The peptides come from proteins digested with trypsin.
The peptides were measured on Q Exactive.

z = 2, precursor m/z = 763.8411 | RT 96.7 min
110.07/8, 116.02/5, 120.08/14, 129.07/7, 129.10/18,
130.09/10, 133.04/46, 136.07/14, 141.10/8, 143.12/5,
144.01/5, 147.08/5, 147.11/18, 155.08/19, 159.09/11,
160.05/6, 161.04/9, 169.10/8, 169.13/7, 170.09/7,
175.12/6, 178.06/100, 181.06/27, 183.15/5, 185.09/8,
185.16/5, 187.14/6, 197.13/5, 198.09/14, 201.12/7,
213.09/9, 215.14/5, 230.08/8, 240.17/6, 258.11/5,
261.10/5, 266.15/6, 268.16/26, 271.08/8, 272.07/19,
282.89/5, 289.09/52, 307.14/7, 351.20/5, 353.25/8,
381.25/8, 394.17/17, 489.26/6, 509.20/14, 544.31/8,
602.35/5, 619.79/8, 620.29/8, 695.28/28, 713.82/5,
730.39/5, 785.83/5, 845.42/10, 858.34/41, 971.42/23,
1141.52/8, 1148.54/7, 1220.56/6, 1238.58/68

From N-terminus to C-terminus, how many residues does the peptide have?
It contains 12 residues.

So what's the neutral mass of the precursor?
A neutral mass of 1525.668 Da follows from (m/z − 1.00728) × 2.

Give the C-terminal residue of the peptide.
That is lysine (K).

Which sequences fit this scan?
1) C(cam)QPGLIYWDSC(cam)K (confident)

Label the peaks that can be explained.
* 147.11 = y1
* 307.14 = y2
* 394.17 = y3
* 509.20 = y4
* 695.28 = y5
* 858.34 = y6
* 971.42 = y7
* 1141.52 = y9
* 1238.58 = y10
* 619.79 = y10^2+
* 289.09 = b2
* 129.10 = y1-18
* 130.09 = y1-17
* 1220.56 = y10-18
* 271.08 = b2-18
* 272.07 = b2-17
* 133.04 = a1
* 261.10 = a2
* 155.08 = internal PG
* 268.16 = internal PGL
* 381.25 = internal PGLI
* 544.31 = internal PGLIY
* 730.39 = internal PGLIYW
* 136.07 = imm(Y)
* 159.09 = imm(W)
* 620.29 = y10^2+ isotope

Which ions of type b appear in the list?
b2.

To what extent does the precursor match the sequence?
The error is -1.1 ppm, given a calculated m/z of 763.8420.

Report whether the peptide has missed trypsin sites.
None were missed.

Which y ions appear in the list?
y1, y2, y3, y4, y5, y6, y7, y9 and y10.